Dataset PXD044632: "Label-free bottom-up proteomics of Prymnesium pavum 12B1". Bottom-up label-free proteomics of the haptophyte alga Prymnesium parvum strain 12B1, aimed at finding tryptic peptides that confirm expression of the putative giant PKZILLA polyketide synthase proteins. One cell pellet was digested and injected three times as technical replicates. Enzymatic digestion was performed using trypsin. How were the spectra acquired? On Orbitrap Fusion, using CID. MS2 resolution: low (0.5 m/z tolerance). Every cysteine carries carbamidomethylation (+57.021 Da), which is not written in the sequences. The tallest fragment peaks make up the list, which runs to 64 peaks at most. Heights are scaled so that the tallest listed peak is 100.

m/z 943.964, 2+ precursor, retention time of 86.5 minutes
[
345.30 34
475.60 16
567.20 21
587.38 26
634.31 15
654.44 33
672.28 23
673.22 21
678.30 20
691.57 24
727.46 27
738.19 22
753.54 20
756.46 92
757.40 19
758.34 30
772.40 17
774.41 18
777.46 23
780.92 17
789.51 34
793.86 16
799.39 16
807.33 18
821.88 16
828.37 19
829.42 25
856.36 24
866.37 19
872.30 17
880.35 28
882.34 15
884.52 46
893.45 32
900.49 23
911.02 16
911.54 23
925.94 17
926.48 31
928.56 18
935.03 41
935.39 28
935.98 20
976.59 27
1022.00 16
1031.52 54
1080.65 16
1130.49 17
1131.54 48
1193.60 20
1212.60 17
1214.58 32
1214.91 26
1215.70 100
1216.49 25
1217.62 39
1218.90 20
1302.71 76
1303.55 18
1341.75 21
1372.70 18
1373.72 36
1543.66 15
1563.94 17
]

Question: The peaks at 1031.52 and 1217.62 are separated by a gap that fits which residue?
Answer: The gap amounts to 186.10; the matching residue is tryptophan (W) at residue mass 186.08.

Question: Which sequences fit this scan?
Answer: GATMATHWFQPLGSAGVR
Certainty: 0.99
Not ruled out: none

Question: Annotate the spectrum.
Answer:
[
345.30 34 ?
475.60 16 ?
567.20 21 ?
587.38 26 ?
634.31 15 ?
654.44 33 ?
672.28 23 ?
673.22 21 ?
678.30 20 ?
691.57 24 ?
727.46 27 ?
738.19 22 ?
753.54 20 ?
756.46 92 y_8
757.40 19 y_8 isotope
758.34 30 ?
772.40 17 ?
774.41 18 ?
777.46 23 ?
780.92 17 ?
789.51 34 ?
793.86 16 ?
799.39 16 ?
807.33 18 ?
821.88 16 ?
828.37 19 a_8
829.42 25 y_15++
856.36 24 b_8
866.37 19 ?
872.30 17 ?
880.35 28 ?
882.34 15 ?
884.52 46 y_9
893.45 32 ?
900.49 23 ?
911.02 16 ?
911.54 23 ?
925.94 17 ?
926.48 31 ?
928.56 18 ?
935.03 41 precursor-H2O++
935.39 28 ?
935.98 20 ?
976.59 27 ?
1022.00 16 ?
1031.52 54 y_10
1080.65 16 ?
1130.49 17 ?
1131.54 48 b_10
1193.60 20 ?
1212.60 17 ?
1214.58 32 ?
1214.91 26 ?
1215.70 100 ?
1216.49 25 ?
1217.62 39 y_11
1218.90 20 ?
1302.71 76 ?
1303.55 18 ?
1341.75 21 b_12
1372.70 18 ?
1373.72 36 ?
1543.66 15 ?
1563.94 17 ?
]

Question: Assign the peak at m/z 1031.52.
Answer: What appears at m/z 1031.52 is y_10, namely the last 10 residues (FQPLGSAGVR), charge 1+.